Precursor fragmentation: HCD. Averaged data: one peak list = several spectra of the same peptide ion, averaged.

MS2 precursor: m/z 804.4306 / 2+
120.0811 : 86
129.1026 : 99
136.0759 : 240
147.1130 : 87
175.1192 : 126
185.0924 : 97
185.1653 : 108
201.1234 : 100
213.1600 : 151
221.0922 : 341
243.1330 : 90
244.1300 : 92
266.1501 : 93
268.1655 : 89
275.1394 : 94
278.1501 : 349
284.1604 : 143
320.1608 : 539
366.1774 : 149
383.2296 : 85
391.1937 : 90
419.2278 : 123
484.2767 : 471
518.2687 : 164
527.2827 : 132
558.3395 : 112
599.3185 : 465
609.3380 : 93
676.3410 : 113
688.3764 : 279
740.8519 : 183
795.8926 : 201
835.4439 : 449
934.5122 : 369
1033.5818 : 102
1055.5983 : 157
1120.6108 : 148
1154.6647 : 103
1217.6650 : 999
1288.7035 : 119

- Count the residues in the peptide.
  The peptide has 16 residues.

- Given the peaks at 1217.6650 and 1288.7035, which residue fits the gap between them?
  The gap comes to 71.0385. The residue that fits is alanine (A), residue mass 71.0371.

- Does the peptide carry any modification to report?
  No, none to report.

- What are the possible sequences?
  YGVAPSVVFGLGTANR
Confidence in the match: very high

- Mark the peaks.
  120.0811,immonium F
136.0759,immonium Y
175.1192,y_1
185.0924,PS internal
221.0922,b_2
266.1501,PSV-18 internal
268.1655,VAP internal
284.1604,PSV internal
320.1608,b_3
383.2296,PSVV internal
391.1937,b_4
518.2687,y_5
609.3380,y_12(2+)
688.3764,y_7
835.4439,y_8
934.5122,y_9
1033.5818,y_10
1120.6108,y_11
1217.6650,y_12
1288.7035,y_13

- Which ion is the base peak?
  m/z 1217.6650 is identified as y_12, representing the last 12 residues (PSVVFGLGTANR), charge 1+.

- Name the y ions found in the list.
  y1, y5, y7, y8, y9, y10, y11, y12 and y13.

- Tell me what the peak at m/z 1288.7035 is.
  Ion: y_13. m/z: 1288.7035. Corresponds to the last 13 residues (APSVVFGLGTANR), charge 1+.

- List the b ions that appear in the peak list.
  b2, b3 and b4.